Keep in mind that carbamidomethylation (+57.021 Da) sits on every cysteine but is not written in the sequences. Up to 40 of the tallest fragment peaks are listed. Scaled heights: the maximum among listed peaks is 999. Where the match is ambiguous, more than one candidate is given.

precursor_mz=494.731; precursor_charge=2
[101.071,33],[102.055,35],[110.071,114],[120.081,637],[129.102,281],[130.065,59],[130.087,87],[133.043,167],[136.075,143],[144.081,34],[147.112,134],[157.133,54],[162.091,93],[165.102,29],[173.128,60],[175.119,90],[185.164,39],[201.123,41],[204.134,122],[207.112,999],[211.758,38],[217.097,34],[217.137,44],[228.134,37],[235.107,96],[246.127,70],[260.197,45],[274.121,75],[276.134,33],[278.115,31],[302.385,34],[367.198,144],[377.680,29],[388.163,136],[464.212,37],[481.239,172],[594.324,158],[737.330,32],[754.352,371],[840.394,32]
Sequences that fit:
* SFCLNYGK (99%)
Mods: only the fixed ones
Chemical formula: C44H65N11O13S
Calculated mass: 987.4484 Da
Share of listed intensity explained: 81%
Bond coverage: 6 of 7
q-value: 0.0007
Protein: Erythrocyte membrane protein band 4.1 like 1 (Epb41l1, E9PV14)
Location: 749-756
Taxon: Mus musculus
Annotation:
[101.071,33] [none],[102.055,35] [none],[110.071,114] [none],[120.081,637] [immonium F],[129.102,281] [y1-H2O],[130.065,59] [none],[130.087,87] [y1-NH3],[133.043,167] [immonium C(cam)],[136.075,143] [immonium Y],[144.081,34] [none],[147.112,134] [y1],[157.133,54] [none],[162.091,93] [none],[165.102,29] [none],[173.128,60] [none],[175.119,90] [none],[185.164,39] [none],[201.123,41] [none],[204.134,122] [y2],[207.112,999] [a2],[211.758,38] [none],[217.097,34] [b2-H2O],[217.137,44] [none],[228.134,37] [int. LN],[235.107,96] [b2],[246.127,70] [int. CL-CO],[260.197,45] [none],[274.121,75] [int. CL],[276.134,33] [none],[278.115,31] [int. NY],[302.385,34] [none],[367.198,144] [y3],[377.680,29] [y6^2],[388.163,136] [int. CLN],[464.212,37] [y4-NH3],[481.239,172] [y4],[594.324,158] [y5],[737.330,32] [y6-NH3],[754.352,371] [y6],[840.394,32] [none]

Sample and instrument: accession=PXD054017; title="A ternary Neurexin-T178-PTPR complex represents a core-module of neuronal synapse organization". The study covers Mus musculus and Rattus norvegicus. Sample conditions: material: brain membrane fraction; treatment: none (input membranes); method: Q Exactive HF-X, HCD top25. Digested with trypsin. Fragmentation type: HCD.